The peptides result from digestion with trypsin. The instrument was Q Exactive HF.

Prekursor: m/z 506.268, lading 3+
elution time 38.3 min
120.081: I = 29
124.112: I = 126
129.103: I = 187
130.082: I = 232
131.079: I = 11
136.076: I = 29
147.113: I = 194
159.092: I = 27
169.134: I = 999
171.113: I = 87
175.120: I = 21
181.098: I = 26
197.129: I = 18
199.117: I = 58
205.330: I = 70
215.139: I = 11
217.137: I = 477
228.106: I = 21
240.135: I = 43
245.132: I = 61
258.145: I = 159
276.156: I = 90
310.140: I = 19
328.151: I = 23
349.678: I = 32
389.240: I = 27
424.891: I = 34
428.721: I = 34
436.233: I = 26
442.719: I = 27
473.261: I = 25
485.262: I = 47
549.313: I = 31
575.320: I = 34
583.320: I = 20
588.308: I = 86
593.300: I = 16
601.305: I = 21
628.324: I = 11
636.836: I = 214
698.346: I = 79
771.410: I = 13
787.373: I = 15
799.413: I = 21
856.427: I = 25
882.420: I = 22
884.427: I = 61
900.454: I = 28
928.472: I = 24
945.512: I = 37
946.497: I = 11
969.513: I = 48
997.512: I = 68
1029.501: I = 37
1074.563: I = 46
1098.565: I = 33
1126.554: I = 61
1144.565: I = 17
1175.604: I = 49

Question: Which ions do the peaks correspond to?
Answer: 147.113 = y1 +K, 276.156 = y2 +E, 389.240 = y3 +L, 575.320 = y4 +W, 945.512 = y7 +VRD, 473.261 = y7^2, 1074.563 = y8 +E, 1175.604 = y9 +T, 588.308 = y9^2, 636.836 = y10^2 +P, 424.891 = y10^3, 245.132 = b2 +LM, 129.103 = y1-H2O, 258.145 = y2-H2O, 628.324 = y10-NH3^2, 217.137 = a2, 310.140 = int(PTE-H2O), 328.151 = int(PTE), 583.320 = int(PTEVR), 698.346 = int(PTEVRD), 159.092 = immonium W

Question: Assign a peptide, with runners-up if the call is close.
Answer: LMPTEVRDWLEK - high